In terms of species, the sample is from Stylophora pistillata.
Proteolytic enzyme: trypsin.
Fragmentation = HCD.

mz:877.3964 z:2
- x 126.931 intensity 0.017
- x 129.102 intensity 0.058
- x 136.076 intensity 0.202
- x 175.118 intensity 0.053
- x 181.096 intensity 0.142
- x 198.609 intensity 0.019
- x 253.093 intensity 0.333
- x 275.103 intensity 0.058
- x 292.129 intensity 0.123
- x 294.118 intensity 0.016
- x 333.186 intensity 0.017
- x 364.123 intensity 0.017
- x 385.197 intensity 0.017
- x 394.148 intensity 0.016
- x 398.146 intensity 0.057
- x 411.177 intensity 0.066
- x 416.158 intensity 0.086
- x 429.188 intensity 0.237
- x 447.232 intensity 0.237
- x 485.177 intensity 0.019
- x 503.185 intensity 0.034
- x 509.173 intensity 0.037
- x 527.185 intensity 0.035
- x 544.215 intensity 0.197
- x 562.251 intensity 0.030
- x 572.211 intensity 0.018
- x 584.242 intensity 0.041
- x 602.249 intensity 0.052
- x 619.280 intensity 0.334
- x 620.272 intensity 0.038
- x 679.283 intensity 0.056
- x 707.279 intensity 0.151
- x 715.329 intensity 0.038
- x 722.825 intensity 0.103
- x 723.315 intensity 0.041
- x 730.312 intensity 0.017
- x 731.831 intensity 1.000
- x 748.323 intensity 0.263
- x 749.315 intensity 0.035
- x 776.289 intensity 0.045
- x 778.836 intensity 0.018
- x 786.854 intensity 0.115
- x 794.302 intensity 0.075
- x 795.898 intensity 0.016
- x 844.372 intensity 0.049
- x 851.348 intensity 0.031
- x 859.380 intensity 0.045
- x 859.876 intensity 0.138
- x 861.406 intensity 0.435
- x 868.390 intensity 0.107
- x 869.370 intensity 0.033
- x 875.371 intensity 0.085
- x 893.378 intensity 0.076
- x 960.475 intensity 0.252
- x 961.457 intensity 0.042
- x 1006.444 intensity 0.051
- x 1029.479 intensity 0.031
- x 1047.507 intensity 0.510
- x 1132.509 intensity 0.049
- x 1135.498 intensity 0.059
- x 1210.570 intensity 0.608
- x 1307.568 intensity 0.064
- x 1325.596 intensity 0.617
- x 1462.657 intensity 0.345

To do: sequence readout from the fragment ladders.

Precursor m/z 877.3964 at 2+ works out to 1752.778 Da neutral mass.

The y series goes from the C-terminus, and its starting value is water plus a proton (19.018):
y1 175.118: +156.100 = R
y3 333.186: +158.068 = a gap (could be A + S, or G + T, in either order)
y4 447.232: +114.046 = N
y6 619.280: +172.048 = a gap (could be D + G, in either order)
y7 748.323: +129.043 = E
y8 861.406: +113.083 = L/I
y9 960.475: +99.069 = V
y10 1047.507: +87.032 = S
y11 1210.570: +163.063 = Y
y12 1325.596: +115.026 = D
y13 1462.657: +137.061 = H
Last y ion to whole peptide (MH+): 291.13 = a gap (could be Q + Y, in either order)

Starting from a proton (1.007), the b series reads from the N-terminus:
b2 292.129: +291.122 = a gap (could be Q + Y, in either order)
b3 429.188: +137.059 = H
b4 544.215: +115.027 = D
b5 707.279: +163.064 = Y
b? 893.378: +186.099 = a gap (could be W, or S + V, in either order)
b? 1135.498: +242.120 = a gap (could be E + L/I, or K + N, or N + Q, in either order)

What the steps support is <291.122>HDYSVLE<172.048>N<158.068>R; they leave the rest open. Mass does not tell L from I, so L stands for either.

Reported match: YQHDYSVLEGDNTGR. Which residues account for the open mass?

Gap 291.122 -> YQ (291.122)
Gap 172.048 -> GD (172.048)
Gap 158.068 -> TG (158.069)
Whole peptide: calculated 1752.770 Da, measured 1752.778.

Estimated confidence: firm
Identified fragments: 175.118 is y1+, 333.186 is y3+, 447.232 is y4+, 619.280 is y6+, 748.323 is y7+, 861.406 is y8+, 960.475 is y9+, 1047.507 is y10+, 1210.570 is y11+, 1325.596 is y12+, 1462.657 is y13+, 731.831 is y13++, 292.129 is b2+, 429.188 is b3+, 544.215 is b4+, 707.279 is b5+, 893.378 is b7+, 1135.498 is b9+, 602.249 is y6-NH3+, 730.312 is y7-H2O+, 844.372 is y8-NH3+, 722.825 is y13-H2O++, 723.315 is y13-NH3++, 786.854 is y14-H2O++, 275.103 is b2-NH3+, 411.177 is b3-H2O+, 527.185 is b4-NH3+, 875.371 is b7-H2O+, 679.283 is a5+, 868.390 is parent-H2O++, 253.093 is internal-HD, 416.158 is internal-HDY, 503.185 is internal-HDYS, 136.076 is imm(Y)